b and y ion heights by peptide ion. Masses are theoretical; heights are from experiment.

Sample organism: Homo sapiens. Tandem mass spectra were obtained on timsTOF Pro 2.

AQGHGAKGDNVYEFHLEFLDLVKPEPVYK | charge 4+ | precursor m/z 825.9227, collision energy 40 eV
310.176	42	y2
366.700	90	y6²⁺
394.183	49	b4
506.297	44	y4
518.252	88	b11²⁺
536.824	53	y9²⁺
664.305	43	b13²⁺
707.358	54	b8
732.393	87	y6
737.839	55	b14²⁺
788.935	54	y13²⁺
806.369	35	b15²⁺
822.385	36	b9
845.477	40	y14²⁺
860.488	41	y7
862.911	74	b16²⁺
914.006	68	y15²⁺
927.432	44	b17²⁺
936.428	38	b10
959.556	38	y8
987.540	59	y16²⁺
1000.966	100	b18²⁺
1035.497	55	b11
1052.062	36	y17²⁺
1115.022	39	b20²⁺
1133.593	60	y18²⁺
1171.564	44	b21²⁺
1198.560	30	b12
1221.098	33	b22²⁺
1297.662	25	y21²⁺
1576.862	21	y13

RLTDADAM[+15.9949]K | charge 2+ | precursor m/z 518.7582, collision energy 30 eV
294.148	54	y2
365.185	64	y3
371.240	89	b3
480.212	73	y4
486.267	58	b4
551.249	49	y5
557.304	37	b5
666.276	17	y6
672.331	100	b6
743.368	98	b7
880.408	30	y8
890.404	42	b8

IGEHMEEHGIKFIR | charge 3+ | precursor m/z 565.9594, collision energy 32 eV
282.187	100	y4²⁺
367.240	45	y6²⁺
435.271	49	y3
435.769	30	y7²⁺
437.214	30	b4
482.203	42	b8²⁺
500.290	52	y8²⁺
510.714	28	b9²⁺
563.366	51	y4
564.812	36	y9²⁺
630.332	70	y10²⁺
676.450	4	y5
697.297	38	b6
698.861	57	y11²⁺
704.838	26	b12²⁺
733.472	39	y6
763.383	72	y12²⁺
791.893	46	y13²⁺
826.340	24	b7
870.531	23	y7
963.399	21	b8
999.573	38	y8
1020.420	38	b9
1128.616	22	y9
1259.656	31	y10

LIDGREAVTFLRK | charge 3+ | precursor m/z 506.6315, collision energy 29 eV
303.214	45	y2
332.711	46	y5²⁺
416.298	31	y3
478.264	4	b9²⁺
482.285	16	y8²⁺
560.335	22	y9²⁺
563.366	44	y4
588.846	34	y10²⁺
646.359	100	y11²⁺
664.414	29	y5
684.367	13	b6
702.902	58	y12²⁺
755.405	35	b7
763.482	10	y6
834.520	27	y7
854.473	25	b8
1102.589	36	b10

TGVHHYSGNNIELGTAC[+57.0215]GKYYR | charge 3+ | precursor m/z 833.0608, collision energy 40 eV
477.215	95	b9²⁺
501.246	48	y3
532.263	100	b5
534.236	69	b10²⁺
590.778	71	b11²⁺
594.795	52	y10²⁺
655.300	62	b12²⁺
659.316	94	y11²⁺
686.362	30	y5
711.842	38	b13²⁺
715.858	46	y12²⁺
740.352	58	b14²⁺
846.393	34	y6
901.928	84	y16²⁺
917.430	41	y7
983.460	59	y17²⁺
1018.477	32	y8
1051.989	23	y18²⁺
1067.465	38	b10
1075.499	55	y9
1180.549	53	b11
1309.592	39	b12
1317.626	19	y11

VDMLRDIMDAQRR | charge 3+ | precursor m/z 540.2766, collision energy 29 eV
265.662	57	y4²⁺
445.237	47	y7²⁺
502.751	45	y8²⁺
530.316	100	y4
615.328	39	b5
645.343	64	y5
722.855	86	b12²⁺
730.355	65	b6
760.377	57	y12²⁺
843.439	45	b7
974.480	38	b8
1089.507	36	b9

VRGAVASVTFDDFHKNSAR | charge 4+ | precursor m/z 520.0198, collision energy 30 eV
246.156	37	y2
333.188	30	y3
356.696	45	y6²⁺
384.235	17	b4
421.248	45	b9²⁺
430.230	64	y7²⁺
447.231	46	y4
483.304	42	b5
487.744	64	y8²⁺
545.257	73	y9²⁺
552.296	20	b11²⁺
554.341	49	b6
575.326	66	y5
618.791	97	y10²⁺
641.373	70	b7
669.315	100	y11²⁺
712.385	63	y6
718.849	31	y12²⁺
740.441	32	b8
762.365	20	y13²⁺
797.884	32	y14²⁺
859.453	21	y7
916.458	23	b17²⁺
974.480	14	y8
1089.507	18	y9
1236.576	25	y10

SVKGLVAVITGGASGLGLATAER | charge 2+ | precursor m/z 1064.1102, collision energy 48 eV
655.414	59	b7
754.482	37	b8
968.614	39	b10
1025.635	65	b11
1159.607	100	y13
1373.738	61	y15

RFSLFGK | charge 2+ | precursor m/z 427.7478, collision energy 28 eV
204.134	80	y2
351.203	46	y3
391.209	35	b3
464.287	33	y4
504.293	100	b4
651.361	61	b5
698.387	6	y6
708.383	84	b6